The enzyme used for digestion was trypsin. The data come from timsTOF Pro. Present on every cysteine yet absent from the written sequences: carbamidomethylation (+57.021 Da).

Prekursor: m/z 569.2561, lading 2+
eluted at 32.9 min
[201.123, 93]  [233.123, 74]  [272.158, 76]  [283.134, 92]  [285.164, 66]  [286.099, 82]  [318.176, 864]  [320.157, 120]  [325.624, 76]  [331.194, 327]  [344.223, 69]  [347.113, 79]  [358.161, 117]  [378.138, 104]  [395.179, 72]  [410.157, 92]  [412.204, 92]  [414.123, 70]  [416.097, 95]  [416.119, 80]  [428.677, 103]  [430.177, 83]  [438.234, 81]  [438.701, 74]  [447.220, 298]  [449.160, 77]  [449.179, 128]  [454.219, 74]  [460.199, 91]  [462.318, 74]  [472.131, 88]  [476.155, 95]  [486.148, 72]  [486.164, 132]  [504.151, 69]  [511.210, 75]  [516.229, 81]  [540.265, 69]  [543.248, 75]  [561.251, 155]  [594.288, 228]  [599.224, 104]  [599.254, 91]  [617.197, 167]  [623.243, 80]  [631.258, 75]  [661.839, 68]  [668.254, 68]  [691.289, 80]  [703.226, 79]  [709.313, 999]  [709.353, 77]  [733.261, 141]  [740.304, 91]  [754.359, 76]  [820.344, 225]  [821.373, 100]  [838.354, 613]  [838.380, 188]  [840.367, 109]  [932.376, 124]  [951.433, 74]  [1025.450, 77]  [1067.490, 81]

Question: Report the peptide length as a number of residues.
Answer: 10 residues.

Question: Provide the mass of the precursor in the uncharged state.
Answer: Evaluating 2 × (m/z − 1.00728) gives 1136.498 Da.

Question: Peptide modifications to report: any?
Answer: No.

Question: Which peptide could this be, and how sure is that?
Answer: ADLEDFEGNK 99%

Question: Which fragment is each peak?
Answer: 709.313 y6, 318.176 y3, 838.354 y7, 447.220 y4, 594.288 y5, 820.344 b7, 358.161 internal-DLE, 691.289 b6, 272.158 a3, 951.433 y8

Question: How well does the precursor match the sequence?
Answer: The error is -0.8 ppm relative to the theoretical m/z of 569.2566.

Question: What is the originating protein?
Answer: Microfibril-associated glycoprotein 4-like (LOC113114408, A0A6P6QUN9, Carassius auratus), residues 125 to 134.

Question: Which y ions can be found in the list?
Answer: y3, y4, y5, y6, y7 and y8.